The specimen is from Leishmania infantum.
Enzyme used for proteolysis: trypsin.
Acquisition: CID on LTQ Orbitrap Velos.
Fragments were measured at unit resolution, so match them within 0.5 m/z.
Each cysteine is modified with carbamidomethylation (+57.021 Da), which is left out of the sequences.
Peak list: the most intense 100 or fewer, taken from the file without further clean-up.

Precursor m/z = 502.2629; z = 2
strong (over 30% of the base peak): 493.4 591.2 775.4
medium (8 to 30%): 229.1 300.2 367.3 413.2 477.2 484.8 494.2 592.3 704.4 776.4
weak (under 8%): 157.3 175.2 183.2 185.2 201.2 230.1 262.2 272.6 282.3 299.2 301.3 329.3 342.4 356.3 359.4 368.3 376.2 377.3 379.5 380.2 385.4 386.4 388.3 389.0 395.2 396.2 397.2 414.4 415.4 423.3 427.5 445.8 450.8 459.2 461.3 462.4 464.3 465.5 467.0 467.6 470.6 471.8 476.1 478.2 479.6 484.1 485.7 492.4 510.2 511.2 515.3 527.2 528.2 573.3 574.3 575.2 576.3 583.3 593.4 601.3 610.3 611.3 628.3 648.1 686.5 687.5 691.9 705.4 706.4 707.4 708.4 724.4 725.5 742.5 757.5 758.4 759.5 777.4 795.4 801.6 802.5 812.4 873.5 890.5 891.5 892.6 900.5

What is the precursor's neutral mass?
Neutral mass: 1002.511 Da; formula: (m/z − 1.00728) × 2.

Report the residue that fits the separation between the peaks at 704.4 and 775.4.
The gap equals 71.0 and corresponds to alanine (A), which has a residue mass of 71.0.

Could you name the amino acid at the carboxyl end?
Arginine, i.e. R.

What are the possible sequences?
- IDALNTNSR	0.99

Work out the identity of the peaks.
- 493.4: prec-H2O(2+)
- 591.2: y5
- 775.4: y7
- 300.2: b3
- 477.2: y4
- 229.1: b2
- 704.4: y6
- 592.3: y5 13C
- 776.4: y7 13C
- 413.2: b4
- 890.5: y8
- 385.4: a4
- 388.3: y7(2+)
- 376.2: y3
- 705.4: y6 13C
- 201.2: a2
- 527.2: b5
- 395.2: b4-H2O
- 891.5: y8 13C
- 262.2: y2
- 414.4: b4 13C
- 574.3: y5-NH3
- 478.2: y4 13C
- 573.3: y5-H2O
- 758.4: y7-NH3
- 377.3: y3 13C
- 396.2: b4-H2O 13C
- 759.5: y7-NH3 13C

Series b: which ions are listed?
b2, b3, b4 and b5.